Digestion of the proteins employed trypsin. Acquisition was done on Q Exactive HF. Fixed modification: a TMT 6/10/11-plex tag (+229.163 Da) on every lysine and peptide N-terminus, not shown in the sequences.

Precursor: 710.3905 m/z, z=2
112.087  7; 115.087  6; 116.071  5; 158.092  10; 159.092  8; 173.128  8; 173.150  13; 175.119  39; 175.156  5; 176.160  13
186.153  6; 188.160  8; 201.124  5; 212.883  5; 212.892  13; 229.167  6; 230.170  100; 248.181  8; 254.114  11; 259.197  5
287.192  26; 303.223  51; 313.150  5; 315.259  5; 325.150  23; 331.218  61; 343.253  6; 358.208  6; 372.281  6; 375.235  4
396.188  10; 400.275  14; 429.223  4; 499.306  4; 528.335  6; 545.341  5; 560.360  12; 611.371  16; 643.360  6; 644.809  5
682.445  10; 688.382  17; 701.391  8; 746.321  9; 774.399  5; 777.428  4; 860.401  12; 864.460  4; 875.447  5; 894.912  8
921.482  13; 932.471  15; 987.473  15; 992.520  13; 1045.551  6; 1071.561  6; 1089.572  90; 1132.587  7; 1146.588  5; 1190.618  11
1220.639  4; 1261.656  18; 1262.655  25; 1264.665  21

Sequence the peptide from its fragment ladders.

The 2+ precursor at m/z 710.3905 corresponds to a neutral mass of 1418.766 Da.

Reading from the C-terminal end, the y series starts at water plus a proton (19.018):
y1 175.119: +156.101 = R
y3 375.235: +200.116 = a gap that fits L/I + S, or T + V (order open)
y5 545.341: +170.106 = a gap that fits A + V, or G + L/I (order open)
y7 777.428: +232.087 = a gap that fits M + T (order open)
y8 864.460: +87.032 = S
y9 921.482: +57.022 = G
y10 992.520: +71.038 = A
y11 1089.572: +97.052 = P
The last y ion falls 330.20 short of MH+, which corresponds to T with the terminal +229.16

Start at 1.007 (a proton) and follow the b series from the N-terminus:
b1 331.218: +330.211 = T with the terminal +229.16
b3 499.306: +168.088 = a gap that fits A + P (order open)
b5 643.360: +144.054 = a gap that fits G + S (order open)
b6 774.399: +131.039 = M
b7 875.447: +101.048 = T
b8 932.471: +57.024 = G
b9 1045.551: +113.080 = L/I
b10 1132.587: +87.036 = S
Spacing between the final b ion and MH+ minus water: 269.18 = a gap that fits L/I + R (order open)

Given the precursor mass, the b ion at 1132.587 and the y ion at 175.119 break bonds that are 113.07 apart: L/I

Result: TPAGSMTGISIR, 1418.775 Da (calculated). Note that the steps do not separate L from I.

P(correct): 0.99
Fragment ions:
  112.087 R-17 immonium
  158.092 y1-17
  173.128 IS-28 internal
  175.119 y1
  201.124 IS internal
  230.170 tag ion
  303.223 a1
  313.150 PAGS internal
  331.218 b1
  358.208 y3-17
  375.235 y3
  400.275 a2
  499.306 b3
  545.341 y5
  643.360 b5
  701.391 prec-18(2+)
  774.399 b6
  777.428 y7
  864.460 y8
  875.447 b7
  921.482 y9
  932.471 b8
  992.520 y10
  1045.551 b9
  1071.561 y11-18
  1089.572 y11
  1132.587 b10